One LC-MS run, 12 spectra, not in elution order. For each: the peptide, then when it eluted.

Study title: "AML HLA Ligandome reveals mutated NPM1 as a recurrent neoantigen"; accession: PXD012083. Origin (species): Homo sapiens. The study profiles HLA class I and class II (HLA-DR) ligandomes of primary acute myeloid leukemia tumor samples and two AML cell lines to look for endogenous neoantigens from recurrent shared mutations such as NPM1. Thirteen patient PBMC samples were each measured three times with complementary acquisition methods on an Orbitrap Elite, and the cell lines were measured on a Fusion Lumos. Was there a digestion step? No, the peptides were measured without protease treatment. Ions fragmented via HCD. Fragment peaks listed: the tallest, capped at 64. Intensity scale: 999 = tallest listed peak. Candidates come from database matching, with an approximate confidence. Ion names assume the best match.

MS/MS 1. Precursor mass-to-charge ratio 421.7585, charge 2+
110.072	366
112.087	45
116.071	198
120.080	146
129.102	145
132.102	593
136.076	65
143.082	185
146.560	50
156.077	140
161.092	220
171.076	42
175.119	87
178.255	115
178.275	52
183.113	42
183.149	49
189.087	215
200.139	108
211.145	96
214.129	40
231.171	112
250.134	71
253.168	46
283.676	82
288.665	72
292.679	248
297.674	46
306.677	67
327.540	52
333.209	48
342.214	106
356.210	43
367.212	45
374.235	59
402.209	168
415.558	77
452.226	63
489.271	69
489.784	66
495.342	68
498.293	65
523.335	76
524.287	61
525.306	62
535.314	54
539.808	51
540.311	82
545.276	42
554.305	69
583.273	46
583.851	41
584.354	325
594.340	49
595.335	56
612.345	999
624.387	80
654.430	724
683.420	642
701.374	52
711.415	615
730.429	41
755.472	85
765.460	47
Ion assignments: 132.102 -> y1 | 231.171 -> y2 | 654.430 -> y6 | 755.472 -> y7 | 189.087 -> b2 | 402.209 -> b4 | 250.134 -> b5(2+) | 612.345 -> b6 | 306.677 -> b6(2+) | 711.415 -> b7 | 356.210 -> b7(2+) | 171.076 -> b2-H2O | 594.340 -> b6-H2O | 297.674 -> b6-H2O(2+) | 161.092 -> a2 | 584.354 -> a6 | 683.420 -> a7 | 183.149 -> internal PL-CO | 211.145 -> internal PL | 214.129 -> internal GR | 112.087 -> immonium R-NH3
Peptide: STGRPLVI
Chance of being right: 99%
Recorded at 53.3 min

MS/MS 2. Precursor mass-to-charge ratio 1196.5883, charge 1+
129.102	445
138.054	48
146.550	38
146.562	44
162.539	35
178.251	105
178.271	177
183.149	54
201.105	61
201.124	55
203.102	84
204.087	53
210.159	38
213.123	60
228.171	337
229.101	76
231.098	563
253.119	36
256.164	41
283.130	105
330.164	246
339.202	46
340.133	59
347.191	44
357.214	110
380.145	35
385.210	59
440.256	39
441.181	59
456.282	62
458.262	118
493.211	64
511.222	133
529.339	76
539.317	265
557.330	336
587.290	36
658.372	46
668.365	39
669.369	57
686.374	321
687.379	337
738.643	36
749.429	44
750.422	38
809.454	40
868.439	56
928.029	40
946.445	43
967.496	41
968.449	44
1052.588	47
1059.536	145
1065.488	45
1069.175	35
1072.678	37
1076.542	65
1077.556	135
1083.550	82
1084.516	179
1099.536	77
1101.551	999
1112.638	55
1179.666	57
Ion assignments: 283.130 -> y2 | 511.222 -> y4 | 231.098 -> b2 | 330.164 -> b3 | 458.262 -> b4 | 557.330 -> b5 | 686.374 -> b6 | 493.211 -> y4-H2O | 539.317 -> b5-H2O | 668.365 -> b6-H2O | 203.102 -> a2 | 529.339 -> a5 | 339.202 -> internal EVK-H2O | 357.214 -> internal EVK | 456.282 -> internal EVKV
Peptide: TEVKVEPMTY
Chance of being right: 99%
Recorded at 58.0 min

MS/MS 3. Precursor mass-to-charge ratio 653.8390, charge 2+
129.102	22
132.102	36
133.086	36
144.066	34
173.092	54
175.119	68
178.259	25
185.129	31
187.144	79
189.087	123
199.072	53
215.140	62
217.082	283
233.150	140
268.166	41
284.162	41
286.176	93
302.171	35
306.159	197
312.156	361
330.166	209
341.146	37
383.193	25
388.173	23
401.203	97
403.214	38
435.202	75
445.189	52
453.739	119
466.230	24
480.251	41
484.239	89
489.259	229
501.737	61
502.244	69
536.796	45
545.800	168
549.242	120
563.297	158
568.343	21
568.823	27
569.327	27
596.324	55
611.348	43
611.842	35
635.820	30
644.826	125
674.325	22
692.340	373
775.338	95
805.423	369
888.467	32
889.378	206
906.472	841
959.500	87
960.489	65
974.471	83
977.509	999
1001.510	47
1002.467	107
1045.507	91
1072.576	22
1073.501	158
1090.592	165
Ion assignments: 175.119 -> y1 | 306.159 -> y2 | 435.202 -> y3 | 563.297 -> y4 | 692.340 -> y5 | 805.423 -> y6 | 403.214 -> y6(2+) | 906.472 -> y7 | 453.739 -> y7(2+) | 977.509 -> y8 | 489.259 -> y8(2+) | 1090.592 -> y9 | 545.800 -> y9(2+) | 596.324 -> y10(2+) | 217.082 -> b2 | 330.166 -> b3 | 401.203 -> b4 | 1001.510 -> b9 | 674.325 -> y5-H2O | 888.467 -> y7-H2O | 959.500 -> y8-H2O | 960.489 -> y8-NH3 | 480.251 -> y8-H2O(2+) | 1072.576 -> y9-H2O | 536.796 -> y9-H2O(2+) | 199.072 -> b2-H2O | 312.156 -> b3-H2O | 383.193 -> b4-H2O | 484.239 -> b5-H2O | 189.087 -> a2 | 302.171 -> a3 | 644.826 -> precursor-H2O(2+) | 173.092 -> internal AT | 185.129 -> internal IA | 187.144 -> internal TI-CO | 215.140 -> internal TI | 268.166 -> internal TIA-H2O | 286.176 -> internal TIA
Peptide: DTIATIEKEMR
Chance of being right: 99%
Recorded at 72.5 min

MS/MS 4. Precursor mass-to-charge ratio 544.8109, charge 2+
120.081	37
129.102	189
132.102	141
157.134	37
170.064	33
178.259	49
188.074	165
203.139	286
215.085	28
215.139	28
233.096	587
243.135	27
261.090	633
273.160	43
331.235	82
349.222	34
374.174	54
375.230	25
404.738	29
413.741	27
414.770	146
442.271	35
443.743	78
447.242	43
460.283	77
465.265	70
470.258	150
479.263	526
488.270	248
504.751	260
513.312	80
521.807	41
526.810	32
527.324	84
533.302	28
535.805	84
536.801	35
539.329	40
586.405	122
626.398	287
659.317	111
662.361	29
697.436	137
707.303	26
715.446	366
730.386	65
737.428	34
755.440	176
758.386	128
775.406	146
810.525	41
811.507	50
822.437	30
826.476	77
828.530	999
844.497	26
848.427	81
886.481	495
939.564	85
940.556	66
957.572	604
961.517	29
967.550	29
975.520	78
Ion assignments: 132.102 -> y1 | 203.139 -> y2 | 331.235 -> y3 | 586.405 -> y5 | 715.446 -> y6 | 828.530 -> y7 | 414.770 -> y7(2+) | 957.572 -> y8 | 261.090 -> b2 | 374.174 -> b3 | 659.317 -> b5 | 758.386 -> b6 | 886.481 -> b7 | 443.743 -> b7(2+) | 479.263 -> b8(2+) | 697.436 -> y6-H2O | 349.222 -> y6-H2O(2+) | 810.525 -> y7-H2O | 811.507 -> y7-NH3 | 939.564 -> y8-H2O | 470.258 -> b8-H2O(2+) | 233.096 -> a2 | 535.805 -> precursor-H2O(2+) | 215.139 -> internal EL-CO | 243.135 -> internal EL | 513.312 -> internal ERVK
Peptide: MELERVKAL
Chance of being right: 99%
Recorded at 56.2 min

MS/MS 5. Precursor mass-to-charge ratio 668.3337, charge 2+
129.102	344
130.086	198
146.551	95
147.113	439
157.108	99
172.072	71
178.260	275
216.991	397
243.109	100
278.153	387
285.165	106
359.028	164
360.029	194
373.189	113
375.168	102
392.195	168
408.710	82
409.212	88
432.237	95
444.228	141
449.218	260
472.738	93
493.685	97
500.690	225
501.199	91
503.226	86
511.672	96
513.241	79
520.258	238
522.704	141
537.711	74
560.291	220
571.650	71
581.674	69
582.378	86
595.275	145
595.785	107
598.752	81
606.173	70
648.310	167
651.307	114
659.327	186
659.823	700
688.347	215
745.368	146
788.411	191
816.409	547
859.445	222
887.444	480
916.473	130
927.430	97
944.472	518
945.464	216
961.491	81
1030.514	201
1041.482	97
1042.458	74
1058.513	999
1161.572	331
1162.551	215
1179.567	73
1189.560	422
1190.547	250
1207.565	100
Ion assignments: 147.113 -> y1 | 278.153 -> y2 | 392.195 -> y3 | 449.218 -> y4 | 520.258 -> y5 | 648.310 -> y7 | 1179.567 -> y11 | 285.165 -> b2 | 432.237 -> b3 | 560.291 -> b4 | 688.347 -> b5 | 745.368 -> b6 | 373.189 -> b6(2+) | 816.409 -> b7 | 408.710 -> b7(2+) | 887.444 -> b8 | 444.228 -> b8(2+) | 944.472 -> b9 | 472.738 -> b9(2+) | 1058.513 -> b10 | 1189.560 -> b11 | 595.275 -> b11(2+) | 129.102 -> y1-H2O | 130.086 -> y1-NH3 | 375.168 -> y3-NH3 | 503.226 -> y5-NH3 | 1162.551 -> y11-NH3 | 927.430 -> b9-NH3 | 1041.482 -> b10-NH3 | 788.411 -> a7 | 916.473 -> a9 | 1030.514 -> a10 | 659.327 -> precursor-H2O(2+) | 659.823 -> precursor-NH3(2+) | 172.072 -> internal GN | 243.109 -> internal AGN
Peptide: RQFQQGAAGNMK
Chance of being right: 99%
Recorded at 24.9 min

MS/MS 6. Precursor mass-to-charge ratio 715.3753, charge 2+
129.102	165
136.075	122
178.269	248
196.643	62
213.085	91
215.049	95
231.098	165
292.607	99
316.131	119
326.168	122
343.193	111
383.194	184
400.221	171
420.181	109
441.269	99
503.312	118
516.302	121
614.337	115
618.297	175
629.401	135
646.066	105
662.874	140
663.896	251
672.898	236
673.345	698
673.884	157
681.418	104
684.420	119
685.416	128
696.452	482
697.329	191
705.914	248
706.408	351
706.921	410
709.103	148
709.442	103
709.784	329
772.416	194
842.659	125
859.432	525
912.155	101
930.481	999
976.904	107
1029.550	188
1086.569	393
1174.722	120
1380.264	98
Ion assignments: 673.345 -> y5 | 772.416 -> y6 | 930.481 -> y8 | 1029.550 -> y9 | 1086.569 -> y10 | 231.098 -> b2 | 213.085 -> b2-H2O | 326.168 -> b3-H2O | 383.194 -> b4-H2O
Peptide: ETLGVASVPSQWR
Chance of being right: 99%
Recorded at 73.9 min

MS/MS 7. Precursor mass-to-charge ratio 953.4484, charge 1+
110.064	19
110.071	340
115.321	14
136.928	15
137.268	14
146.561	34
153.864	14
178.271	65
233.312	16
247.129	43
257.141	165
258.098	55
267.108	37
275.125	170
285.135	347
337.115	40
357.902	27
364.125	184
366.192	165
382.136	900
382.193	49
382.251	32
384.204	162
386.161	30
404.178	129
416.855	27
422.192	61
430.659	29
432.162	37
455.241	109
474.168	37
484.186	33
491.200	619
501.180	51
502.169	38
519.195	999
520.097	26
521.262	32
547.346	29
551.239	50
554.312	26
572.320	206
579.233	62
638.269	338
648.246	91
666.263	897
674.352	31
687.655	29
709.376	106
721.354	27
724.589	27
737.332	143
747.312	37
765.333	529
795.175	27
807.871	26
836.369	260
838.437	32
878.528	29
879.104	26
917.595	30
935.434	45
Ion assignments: 572.320 -> y5 | 709.376 -> y6 | 382.136 -> b3 | 519.195 -> b4 | 666.263 -> b5 | 765.333 -> b6 | 836.369 -> b7 | 501.180 -> b4-H2O | 648.246 -> b5-H2O | 491.200 -> a4 | 638.269 -> a5 | 737.332 -> a6 | 935.434 -> precursor-H2O | 247.129 -> internal HH-CO | 257.141 -> internal HF-CO | 267.108 -> internal EH | 275.125 -> internal HH | 285.135 -> internal HF | 384.204 -> internal HFV | 422.192 -> internal HHF | 455.241 -> internal HFVA | 521.262 -> internal HHFV | 551.239 -> internal EHHF | 110.071 -> immonium H
Peptide: DEHHFVAV
Chance of being right: 99%
Recorded at 45.4 min

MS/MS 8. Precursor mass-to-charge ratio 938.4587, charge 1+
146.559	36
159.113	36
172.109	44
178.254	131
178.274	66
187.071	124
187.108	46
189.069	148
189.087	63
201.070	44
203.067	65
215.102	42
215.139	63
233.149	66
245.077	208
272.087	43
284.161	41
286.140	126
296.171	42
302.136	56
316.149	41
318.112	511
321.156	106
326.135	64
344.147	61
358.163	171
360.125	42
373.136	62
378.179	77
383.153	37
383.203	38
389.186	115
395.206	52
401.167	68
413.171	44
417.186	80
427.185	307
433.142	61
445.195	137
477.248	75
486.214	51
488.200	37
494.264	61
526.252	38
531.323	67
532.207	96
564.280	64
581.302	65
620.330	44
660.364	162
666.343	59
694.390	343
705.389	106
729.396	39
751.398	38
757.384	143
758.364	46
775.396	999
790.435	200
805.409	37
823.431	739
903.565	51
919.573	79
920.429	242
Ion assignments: 395.206 -> y3 | 494.264 -> y4 | 581.302 -> y5 | 694.390 -> y6 | 823.431 -> y7 | 245.077 -> b2 | 358.163 -> b3 | 445.195 -> b4 | 757.384 -> b7 | 477.248 -> y4-NH3 | 564.280 -> y5-NH3 | 805.409 -> y7-H2O | 427.185 -> b4-H2O | 526.252 -> b5-H2O | 920.429 -> precursor-H2O
Peptide: DELSVGRY
Chance of being right: 99%
Recorded at 54.3 min

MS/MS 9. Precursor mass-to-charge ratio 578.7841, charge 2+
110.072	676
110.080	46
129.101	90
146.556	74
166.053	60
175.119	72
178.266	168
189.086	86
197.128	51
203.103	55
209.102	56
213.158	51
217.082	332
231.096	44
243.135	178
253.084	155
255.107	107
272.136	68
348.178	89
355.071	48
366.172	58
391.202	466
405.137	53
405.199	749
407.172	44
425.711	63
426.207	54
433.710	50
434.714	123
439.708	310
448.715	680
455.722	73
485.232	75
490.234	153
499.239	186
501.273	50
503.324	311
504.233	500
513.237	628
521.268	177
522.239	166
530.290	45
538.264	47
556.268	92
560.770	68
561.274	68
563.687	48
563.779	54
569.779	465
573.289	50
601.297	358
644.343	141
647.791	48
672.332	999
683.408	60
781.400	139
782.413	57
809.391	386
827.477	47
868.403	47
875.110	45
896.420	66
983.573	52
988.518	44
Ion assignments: 348.178 -> y3 | 485.232 -> y4 | 556.268 -> y5 | 521.268 -> y9(2+) | 272.136 -> b2 | 601.297 -> b5 | 672.332 -> b6 | 809.391 -> b7 | 405.199 -> b7(2+) | 896.420 -> b8 | 448.715 -> b8(2+) | 513.237 -> b9(2+) | 243.135 -> y2-H2O | 538.264 -> y5-H2O | 255.107 -> b2-NH3 | 439.708 -> b8-H2O(2+) | 504.233 -> b9-H2O(2+) | 781.400 -> a7 | 569.779 -> precursor-H2O(2+) | 189.086 -> internal SE-CO | 209.102 -> internal AH | 217.082 -> internal SE | 110.072 -> immonium H
Peptide: DRISEAHSEL
Chance of being right: 99%
Recorded at 40.1 min

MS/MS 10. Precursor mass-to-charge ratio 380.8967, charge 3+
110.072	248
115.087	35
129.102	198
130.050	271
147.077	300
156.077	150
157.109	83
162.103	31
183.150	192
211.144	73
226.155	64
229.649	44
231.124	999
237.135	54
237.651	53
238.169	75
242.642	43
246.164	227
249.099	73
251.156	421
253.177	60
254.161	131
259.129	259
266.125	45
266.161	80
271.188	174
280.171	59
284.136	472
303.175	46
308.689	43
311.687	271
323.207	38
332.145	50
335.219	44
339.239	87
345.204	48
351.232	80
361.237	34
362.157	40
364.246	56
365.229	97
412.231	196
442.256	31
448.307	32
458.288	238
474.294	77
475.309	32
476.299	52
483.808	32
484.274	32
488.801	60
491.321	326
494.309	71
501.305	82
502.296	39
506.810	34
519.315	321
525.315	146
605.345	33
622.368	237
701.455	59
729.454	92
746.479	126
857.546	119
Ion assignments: 147.077 -> y1 | 284.136 -> y2 | 412.231 -> y3 | 525.315 -> y4 | 622.368 -> y5 | 311.687 -> y5(2+) | 254.161 -> b2 | 519.315 -> b4 | 308.689 -> b5(2+) | 729.454 -> b6 | 365.229 -> b6(2+) | 857.546 -> b7 | 130.050 -> y1-NH3 | 266.125 -> y2-H2O | 605.345 -> y5-NH3 | 303.175 -> y5-NH3(2+) | 484.274 -> y8-NH3(2+) | 237.135 -> b2-NH3 | 364.246 -> b3-H2O | 501.305 -> b4-H2O | 251.156 -> b4-H2O(2+) | 488.801 -> b8-H2O(2+) | 491.321 -> a4 | 701.455 -> a6 | 183.150 -> internal PI-CO | 211.144 -> internal PI | 226.155 -> internal PK | 238.169 -> internal KH-CO | 266.161 -> internal KH | 339.239 -> internal PIK | 476.299 -> internal KHPI | 110.072 -> immonium H
Peptide: RPKHPIKHQ
Chance of being right: 99%
Recorded at 6.5 min

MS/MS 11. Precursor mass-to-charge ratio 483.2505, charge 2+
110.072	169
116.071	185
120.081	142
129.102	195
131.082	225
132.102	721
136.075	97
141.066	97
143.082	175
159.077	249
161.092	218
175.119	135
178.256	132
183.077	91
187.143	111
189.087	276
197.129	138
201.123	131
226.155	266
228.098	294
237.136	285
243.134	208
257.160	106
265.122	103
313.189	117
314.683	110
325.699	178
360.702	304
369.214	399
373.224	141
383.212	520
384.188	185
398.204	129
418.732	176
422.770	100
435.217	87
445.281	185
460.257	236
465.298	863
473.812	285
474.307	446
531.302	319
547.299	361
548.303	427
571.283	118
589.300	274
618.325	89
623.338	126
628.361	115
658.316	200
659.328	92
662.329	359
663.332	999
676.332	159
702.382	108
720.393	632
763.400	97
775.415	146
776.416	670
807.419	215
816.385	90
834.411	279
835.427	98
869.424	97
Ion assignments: 132.102 -> y1 | 623.338 -> y5 | 720.393 -> y6 | 360.702 -> y6(2+) | 807.419 -> y7 | 159.077 -> b2 | 618.325 -> b6 | 834.411 -> b8 | 243.134 -> y2-H2O | 702.382 -> y6-H2O | 141.066 -> b2-H2O | 228.098 -> b3-H2O | 816.385 -> b8-H2O | 131.082 -> a2 | 313.189 -> internal SPK | 373.224 -> internal PKF | 460.257 -> internal SPKF | 589.300 -> internal PKFSE | 120.081 -> immonium F
Peptide: ASSPKFSEL
Chance of being right: 99%
Recorded at 55.9 min

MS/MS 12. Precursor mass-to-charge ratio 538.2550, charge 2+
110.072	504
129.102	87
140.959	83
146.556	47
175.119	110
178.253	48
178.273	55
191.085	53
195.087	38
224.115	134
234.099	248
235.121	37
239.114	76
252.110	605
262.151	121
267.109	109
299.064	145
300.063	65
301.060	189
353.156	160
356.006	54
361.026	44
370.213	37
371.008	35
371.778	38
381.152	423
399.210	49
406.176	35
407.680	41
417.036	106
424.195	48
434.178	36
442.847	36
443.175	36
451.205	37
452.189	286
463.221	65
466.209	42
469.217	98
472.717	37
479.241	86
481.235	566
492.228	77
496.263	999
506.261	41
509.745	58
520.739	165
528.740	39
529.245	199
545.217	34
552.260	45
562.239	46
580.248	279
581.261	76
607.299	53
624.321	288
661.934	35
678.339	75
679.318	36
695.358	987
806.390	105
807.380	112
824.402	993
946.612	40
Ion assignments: 175.119 -> y1 | 262.151 -> y2 | 399.210 -> y3 | 496.263 -> y4 | 624.321 -> y5 | 695.358 -> y6 | 824.402 -> y7 | 481.235 -> y8(2+) | 509.745 -> y9(2+) | 252.110 -> b3 | 381.152 -> b4 | 452.189 -> b5 | 580.248 -> b6 | 407.680 -> b8(2+) | 479.241 -> y4-NH3 | 607.299 -> y5-NH3 | 678.339 -> y6-NH3 | 806.390 -> y7-H2O | 807.380 -> y7-NH3 | 472.717 -> y8-NH3(2+) | 234.099 -> b3-H2O | 434.178 -> b5-H2O | 562.239 -> b6-H2O | 224.115 -> a3 | 353.156 -> a4 | 424.195 -> a5 | 529.245 -> precursor-H2O(2+) | 195.087 -> internal GH | 235.121 -> internal PH | 239.114 -> internal HE-CO | 267.109 -> internal HE | 110.072 -> immonium H
Peptide: GGHEAQPHSR
Chance of being right: 99%
Recorded at 18.2 min